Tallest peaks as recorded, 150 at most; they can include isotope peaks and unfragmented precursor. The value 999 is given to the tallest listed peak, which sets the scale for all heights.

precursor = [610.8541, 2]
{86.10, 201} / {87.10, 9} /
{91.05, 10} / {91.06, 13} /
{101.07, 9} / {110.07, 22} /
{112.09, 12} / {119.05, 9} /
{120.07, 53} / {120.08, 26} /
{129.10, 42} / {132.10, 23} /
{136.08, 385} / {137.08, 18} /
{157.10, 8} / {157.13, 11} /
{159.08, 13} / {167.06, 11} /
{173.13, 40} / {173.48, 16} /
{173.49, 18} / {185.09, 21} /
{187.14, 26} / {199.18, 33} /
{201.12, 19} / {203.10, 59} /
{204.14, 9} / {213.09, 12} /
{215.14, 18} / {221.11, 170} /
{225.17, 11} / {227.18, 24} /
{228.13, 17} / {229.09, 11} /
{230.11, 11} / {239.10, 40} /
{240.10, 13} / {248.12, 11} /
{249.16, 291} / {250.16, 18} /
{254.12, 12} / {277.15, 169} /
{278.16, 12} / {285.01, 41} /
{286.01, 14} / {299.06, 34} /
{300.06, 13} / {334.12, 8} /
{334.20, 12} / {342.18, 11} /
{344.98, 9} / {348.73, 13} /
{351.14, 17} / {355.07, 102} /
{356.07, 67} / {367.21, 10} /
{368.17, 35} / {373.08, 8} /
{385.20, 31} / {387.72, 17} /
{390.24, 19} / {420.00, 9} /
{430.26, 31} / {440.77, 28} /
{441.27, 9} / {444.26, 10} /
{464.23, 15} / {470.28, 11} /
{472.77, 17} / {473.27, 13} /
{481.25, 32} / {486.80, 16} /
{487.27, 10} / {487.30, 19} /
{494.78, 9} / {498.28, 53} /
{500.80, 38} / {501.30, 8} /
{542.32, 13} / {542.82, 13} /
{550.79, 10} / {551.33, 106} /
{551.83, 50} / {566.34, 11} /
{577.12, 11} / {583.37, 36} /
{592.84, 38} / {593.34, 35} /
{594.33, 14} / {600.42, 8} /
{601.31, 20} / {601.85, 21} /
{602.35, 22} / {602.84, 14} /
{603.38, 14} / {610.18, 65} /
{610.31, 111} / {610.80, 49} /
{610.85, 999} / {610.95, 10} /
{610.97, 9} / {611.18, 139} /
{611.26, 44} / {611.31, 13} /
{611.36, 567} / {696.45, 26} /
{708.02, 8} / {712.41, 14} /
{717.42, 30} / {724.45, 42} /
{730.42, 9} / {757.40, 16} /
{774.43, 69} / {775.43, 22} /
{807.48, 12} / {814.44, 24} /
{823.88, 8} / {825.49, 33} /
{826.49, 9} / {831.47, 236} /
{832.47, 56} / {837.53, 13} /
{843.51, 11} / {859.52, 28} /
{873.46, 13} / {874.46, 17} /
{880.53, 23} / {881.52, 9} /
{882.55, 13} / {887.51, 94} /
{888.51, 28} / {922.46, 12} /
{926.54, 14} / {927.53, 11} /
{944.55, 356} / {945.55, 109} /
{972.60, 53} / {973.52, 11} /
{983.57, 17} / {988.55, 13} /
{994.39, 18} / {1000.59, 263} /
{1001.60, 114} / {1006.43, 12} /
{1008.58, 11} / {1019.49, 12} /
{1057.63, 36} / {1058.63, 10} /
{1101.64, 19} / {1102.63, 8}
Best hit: YLINNRLITT
P(correct): 0.99
Mass error: +1.0 ppm
Explained intensity: 64%
Cleavages seen: 9 of 9
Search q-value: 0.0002
From protein: ATP synthase F(0) complex subunit a (MT-ATP6, P00846)
Protein positions: 36-45
Measured neutral mass: 1219.694 Da
Assignments: 86.10 L/I immonium; 87.10 L/I immonium iso1; 112.09 R-NH3 immonium; 120.07 y1; 136.08 Y immonium; 137.08 Y immonium iso1; 187.14 internal-IT-CO; 199.18 internal-LI-CO; 203.10 y2-H2O; 215.14 internal-IT; 221.11 y2; 227.18 internal-LI; 228.13 internal-IN; 229.09 internal-NN; 249.16 a2; 250.16 a2 iso1; 277.15 b2; 278.16 b2 iso1; 334.20 y3; 342.18 internal-INN; 385.20 internal-NNR; 387.72 b6^2; 390.24 b3; 444.26 b7^2; 498.28 internal-INNR; 500.80 b8^2; 501.30 b8^2 iso1; 542.32 b9-H2O^2; 542.82 b9-H2O^2 iso1; 551.33 b9^2; 551.83 b9^2 iso1; 601.85 precursor-H2O^2; 602.35 precursor-NH3^2; 603.38 y5; 610.85 precursor^2; 717.42 y6; 757.40 b6-NH3; 774.43 b6; 775.43 b6 iso1; 814.44 y7-NH3; 831.47 y7; 832.47 y7 iso1; 859.52 a7; 887.51 b7; 888.51 b7 iso1; 926.54 y8-H2O; 944.55 y8; 945.55 y8 iso1; 972.60 a8; 983.57 b8-NH3; 1000.59 b8; 1001.60 b8 iso1; 1057.63 y9; 1058.63 y9 iso1; 1101.64 b9

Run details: Organism(s): Homo sapiens. Recorded for this sample: run type: fraction series; strain: SK-N-MC expressing HLA-A*02:01; material: cells; health: Ewing sarcoma; treatment: interferon gamma; dose: 100 IU/mL; time: 24 h; extract: HLA class I peptides (bb7.2 immunoprecipitation); fraction: 1. Digestion: none; peptides measured without protease treatment. Mass spectrometer Orbitrap Fusion, fragmentation HCD.